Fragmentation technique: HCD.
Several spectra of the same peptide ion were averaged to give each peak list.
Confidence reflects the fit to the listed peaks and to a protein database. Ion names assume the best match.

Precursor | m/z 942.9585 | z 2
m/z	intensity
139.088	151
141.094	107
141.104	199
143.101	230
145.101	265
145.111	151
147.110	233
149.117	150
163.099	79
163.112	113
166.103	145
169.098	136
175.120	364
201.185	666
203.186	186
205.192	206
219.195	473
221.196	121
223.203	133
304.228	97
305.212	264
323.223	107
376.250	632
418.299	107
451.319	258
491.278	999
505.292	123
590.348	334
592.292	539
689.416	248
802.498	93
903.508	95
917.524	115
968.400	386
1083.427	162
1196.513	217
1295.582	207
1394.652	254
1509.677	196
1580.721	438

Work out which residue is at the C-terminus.
The residue is arginine (R).

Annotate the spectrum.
{"y1 +R": 175.120, "y5": 592.292, "y8 +C[Carbamidomethyl]TD": 968.400, "y9 +D": 1083.427, "y10 +L": 1196.513, "y11 +V": 1295.582, "y12 +V": 1394.652, "y13 +D": 1509.677, "b1 +[iTRAQ8plex]-A": 376.250, "b2 +D": 491.278, "b3 +V": 590.348, "b4 +V": 689.416, "b5 +L": 802.498, "b6 +D": 917.524, "cleaved tag": 305.212}

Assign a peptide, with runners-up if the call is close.
[iTRAQ8plex]-ADVVLDC[Carbamidomethyl]TDNMATR, probability 99%